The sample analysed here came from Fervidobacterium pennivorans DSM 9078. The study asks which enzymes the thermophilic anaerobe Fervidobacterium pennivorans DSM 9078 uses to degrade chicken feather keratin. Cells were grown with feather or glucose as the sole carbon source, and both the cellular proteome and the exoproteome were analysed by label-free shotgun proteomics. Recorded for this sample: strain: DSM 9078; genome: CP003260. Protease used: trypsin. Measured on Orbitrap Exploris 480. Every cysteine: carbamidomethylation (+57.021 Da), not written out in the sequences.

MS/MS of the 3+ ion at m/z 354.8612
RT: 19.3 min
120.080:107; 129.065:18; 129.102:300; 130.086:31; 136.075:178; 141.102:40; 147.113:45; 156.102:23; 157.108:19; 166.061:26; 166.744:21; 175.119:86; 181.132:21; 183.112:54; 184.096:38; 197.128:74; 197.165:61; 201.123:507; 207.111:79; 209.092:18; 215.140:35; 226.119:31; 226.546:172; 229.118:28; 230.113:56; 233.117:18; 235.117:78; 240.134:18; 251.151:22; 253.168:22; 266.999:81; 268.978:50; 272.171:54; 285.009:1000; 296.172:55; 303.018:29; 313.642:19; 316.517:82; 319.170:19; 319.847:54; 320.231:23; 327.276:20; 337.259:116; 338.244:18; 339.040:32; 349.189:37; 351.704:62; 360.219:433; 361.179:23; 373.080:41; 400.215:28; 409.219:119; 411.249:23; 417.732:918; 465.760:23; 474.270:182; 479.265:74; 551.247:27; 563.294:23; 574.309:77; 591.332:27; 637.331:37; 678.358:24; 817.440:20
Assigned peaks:
175.12 → y1
272.17 → y2
591.33 → y4
296.17 → y4^2+
360.22 → y5^2+
417.73 → y6^2+
474.27 → y7^2+
316.52 → y7^3+
229.12 → b2
157.11 → y1-18
411.25 → y3-17
574.31 → y4-17
351.70 → y5-17^2+
409.22 → y6-17^2+
465.76 → y7-17^2+
201.12 → a2
349.19 → p-17^3+
563.29 → internal-DKYR
136.08 → imm. Y
Candidate sequences:
1) DLDKYRPR: 0.99
Mods: none
Chemical formula: C46H75N15O14
Calculated mass: 1061.5618 Da
Precursor mass error: -0.0 ppm
Bond coverage: 6 of 7
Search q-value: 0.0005
Protein: Cobalamin binding protein (Ferpe_1994, H9UEU9)
Location: 18-25
Taxon: Fervidobacterium pennivorans
Measured neutral mass: 1061.562 Da